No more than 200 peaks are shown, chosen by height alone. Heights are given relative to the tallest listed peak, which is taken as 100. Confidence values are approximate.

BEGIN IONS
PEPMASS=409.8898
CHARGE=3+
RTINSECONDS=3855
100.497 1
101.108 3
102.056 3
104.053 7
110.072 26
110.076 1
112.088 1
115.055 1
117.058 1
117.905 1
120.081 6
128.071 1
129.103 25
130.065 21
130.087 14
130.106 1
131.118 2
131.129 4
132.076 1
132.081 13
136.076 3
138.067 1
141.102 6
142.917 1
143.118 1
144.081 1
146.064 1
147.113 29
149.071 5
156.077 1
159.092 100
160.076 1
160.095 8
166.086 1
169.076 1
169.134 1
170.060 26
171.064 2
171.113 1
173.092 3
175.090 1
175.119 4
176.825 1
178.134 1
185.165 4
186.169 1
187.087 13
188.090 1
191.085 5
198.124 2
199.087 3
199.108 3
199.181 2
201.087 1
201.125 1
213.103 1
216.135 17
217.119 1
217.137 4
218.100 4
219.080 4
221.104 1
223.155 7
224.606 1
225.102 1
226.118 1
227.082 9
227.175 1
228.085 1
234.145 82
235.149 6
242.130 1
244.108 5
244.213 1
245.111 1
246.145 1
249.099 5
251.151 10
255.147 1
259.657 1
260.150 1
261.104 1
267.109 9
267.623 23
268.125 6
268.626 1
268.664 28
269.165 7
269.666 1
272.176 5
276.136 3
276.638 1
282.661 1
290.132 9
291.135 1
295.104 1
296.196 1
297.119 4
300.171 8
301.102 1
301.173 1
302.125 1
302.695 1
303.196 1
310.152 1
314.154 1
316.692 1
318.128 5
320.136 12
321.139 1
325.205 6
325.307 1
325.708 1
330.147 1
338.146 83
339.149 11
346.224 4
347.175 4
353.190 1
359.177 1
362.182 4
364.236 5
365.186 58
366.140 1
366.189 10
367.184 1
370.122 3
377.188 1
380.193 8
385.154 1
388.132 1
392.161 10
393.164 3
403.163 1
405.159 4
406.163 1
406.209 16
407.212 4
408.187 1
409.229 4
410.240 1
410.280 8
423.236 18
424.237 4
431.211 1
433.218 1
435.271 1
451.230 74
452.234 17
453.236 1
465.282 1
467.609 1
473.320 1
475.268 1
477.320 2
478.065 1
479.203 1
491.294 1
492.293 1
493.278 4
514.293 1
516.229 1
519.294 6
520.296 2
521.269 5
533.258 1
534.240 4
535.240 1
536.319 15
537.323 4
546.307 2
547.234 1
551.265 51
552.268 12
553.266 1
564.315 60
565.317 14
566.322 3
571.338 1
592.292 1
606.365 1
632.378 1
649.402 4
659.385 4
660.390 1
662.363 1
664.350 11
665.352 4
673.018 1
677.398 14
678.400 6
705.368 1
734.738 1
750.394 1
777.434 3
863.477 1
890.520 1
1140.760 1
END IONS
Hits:
* AEHILLWMSK: 0.99
Monoisotopic mass: 1226.6482 Da
Precursor mass error: -0.5 ppm
Explained intensity: 75%
Cleavages seen: 8 of 9
Observed mass: 1226.648 Da
Matched peaks: 159.092 (imm W); 338.146 (b3); 234.145 (y2); 451.230 (b4); 564.315 (b5); 365.186 (y3); 551.265 (y4); 147.113 (y1); 110.072 (imm H); 129.103 (y1-H2O); 267.623 (y4-NH3++); 423.236 (b7-H2O++); 452.234 (b4 isotope); 216.135 (y2-H2O); 536.319 (a5); 677.398 (b6); 130.087 (y1-NH3); 565.317 (b5 isotope); 320.136 (b3-H2O); 552.268 (y4 isotope); 664.350 (y5); 339.149 (b3 isotope); 251.151 (int. HI); 366.189 (y3 isotope); 267.109 (int. EH); 290.132 (int. WM-CO); 300.171 (int. LW); 160.095 (imm W isotope); 380.193 (int. EHI); 223.155 (int. HI-CO); 104.053 (imm M); 235.149 (y2 isotope); 268.125 (y4-NH3++ isotope); 678.400 (b6 isotope); 318.128 (int. WM); 364.236 (int. HIL); 249.099 (int. EH-H2O); 272.176 (int. LW-CO); 191.085 (int. MS-CO); 537.323 (a5 isotope); 405.159 (int. WMS); 665.352 (y5 isotope); 659.385 (b6-H2O); 347.175 (y3-H2O); 217.137 (y2-H2O isotope); 219.080 (int. MS); 493.278 (int. EHIL); 362.182 (int. EHI-H2O); 534.240 (y4-NH3); 649.402 (a6); 777.434 (y6); 101.108 (imm K); 276.136 (y4++); 102.056 (imm E); 173.092 (a2); 566.322 (b5 2nd isotope); 546.307 (b5-H2O); 477.320 (int. HILL); 199.181 (int. IL-CO); 217.119 (y2-NH3); 227.175 (int. IL); 226.118 (b4++); 660.390 (b6-H2O isotope); 863.477 (b7); 433.218 (b4-H2O); 268.626 (y4-NH3++ 2nd isotope); 453.236 (b4 2nd isotope); 533.258 (y4-H2O); 301.173 (int. LW isotope); 890.520 (y7); 514.293 (y8++); 282.661 (b5++); 201.087 (b2); 291.135 (int. WM-CO isotope); 431.211 (int. LWM); 276.638 (y4++ isotope); 535.240 (y4-NH3 isotope); 130.106 (y1-H2O isotope); 321.139 (b3-H2O isotope); 406.163 (int. WMS isotope); 310.152 (a3)

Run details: The sample was taken from Homo sapiens. The sample: material: kidney tissue; method: LC-MS/MS, Q Exactive HF. The enzyme used for digestion was trypsin. How were the ions fragmented? By HCD.